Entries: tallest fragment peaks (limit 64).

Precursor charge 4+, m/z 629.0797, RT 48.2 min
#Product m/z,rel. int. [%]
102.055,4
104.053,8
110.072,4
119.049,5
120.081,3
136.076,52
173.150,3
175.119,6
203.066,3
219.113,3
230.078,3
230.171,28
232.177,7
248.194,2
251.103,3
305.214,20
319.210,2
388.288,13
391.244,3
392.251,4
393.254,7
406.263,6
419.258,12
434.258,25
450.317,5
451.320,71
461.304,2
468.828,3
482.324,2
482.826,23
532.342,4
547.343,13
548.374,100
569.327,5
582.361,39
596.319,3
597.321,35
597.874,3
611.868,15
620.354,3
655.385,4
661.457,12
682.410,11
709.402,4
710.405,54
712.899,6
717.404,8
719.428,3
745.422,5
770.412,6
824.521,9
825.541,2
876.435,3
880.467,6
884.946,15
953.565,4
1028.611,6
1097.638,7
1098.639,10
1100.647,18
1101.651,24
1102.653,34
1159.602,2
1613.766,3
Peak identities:
y1: 451.320
y2: 582.361
y3: 745.422
b1: 419.258
b2: 532.342
b3²⁺: 482.826
b4²⁺: 547.343
b5²⁺: 611.868
b6²⁺: 655.385
b7²⁺: 712.899
b8²⁺: 770.412
b10²⁺: 884.946
b10-NH3²⁺: 876.435
imm(E): 102.055
imm(M): 104.053
imm(Y): 136.076
tag ion: 305.214
Peptide call: [+304.2071]-NLK[+304.2071]EESDDNDYMK[+304.2071]
Confidence in the match: near certain
Chemical formula: C89[13C]21H176N20[15N]6O37S; Explained intensity: 37%; Bond coverage: 11 of 12; Measured neutral mass: 2512.290 Da

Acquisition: The sample was sourced from Arabidopsis thaliana. Sample details: material: seedlings; medium: MS solid medium. The digest was prepared with trypsin. Setup: Q Exactive HF, HCD.